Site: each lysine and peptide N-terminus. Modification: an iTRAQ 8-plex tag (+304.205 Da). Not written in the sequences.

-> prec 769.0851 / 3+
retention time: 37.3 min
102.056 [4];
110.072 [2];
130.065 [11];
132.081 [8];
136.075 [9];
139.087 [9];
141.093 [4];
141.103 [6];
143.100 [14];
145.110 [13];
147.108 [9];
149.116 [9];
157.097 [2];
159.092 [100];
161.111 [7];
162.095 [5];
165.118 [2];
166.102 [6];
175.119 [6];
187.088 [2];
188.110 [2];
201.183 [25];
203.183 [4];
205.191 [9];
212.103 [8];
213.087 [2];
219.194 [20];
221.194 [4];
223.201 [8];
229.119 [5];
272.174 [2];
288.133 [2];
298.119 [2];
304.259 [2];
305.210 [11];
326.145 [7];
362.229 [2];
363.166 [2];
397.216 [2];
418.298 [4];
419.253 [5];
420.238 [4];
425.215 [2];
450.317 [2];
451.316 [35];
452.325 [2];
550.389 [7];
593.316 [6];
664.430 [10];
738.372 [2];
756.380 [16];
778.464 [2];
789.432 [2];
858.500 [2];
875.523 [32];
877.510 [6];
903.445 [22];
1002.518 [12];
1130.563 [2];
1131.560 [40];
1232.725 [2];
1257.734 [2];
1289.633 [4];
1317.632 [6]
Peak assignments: imm. W = 159.092; b7 = 1131.560; y1 = 451.316; y5 = 875.523; b5 = 903.445; b4 = 756.380; b6 = 1002.518; tag ion = 305.210; y3 = 664.430; imm. Y = 136.075; internal PN = 212.103; internal PNN = 326.145; y2 = 550.389; b3 = 593.316; b8 = 1317.632; internal VE = 229.119; b1 = 419.253; imm. E = 102.056; a8 = 1289.633; y5-17 = 858.500; y4 = 778.464; b4-18 = 738.372; internal PNNV = 425.215
Proposed sequence: NSSYFVEWIPNNVK
P(correct): 99%
Formula: C93[13C]14H161N25[15N]2O29
Intensity explained: 60%
Bond coverage: 12 of 13
Neutral mass: 2304.233 Da

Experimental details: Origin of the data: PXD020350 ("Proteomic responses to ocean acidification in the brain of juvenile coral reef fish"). Source species: Acanthochromis polyacanthus. Conditions of this sample: material: whole brain; time: juvenile, 5 weeks old; extract: protein, tryptic peptides, SCX fractionated; mixed channels: control and elevated CO2 (short-term, long-term, inter-generational) for sensitive and tolerant parental phenotypes. Digestion: trypsin. Instrument of acquisition: Q Exactive HF.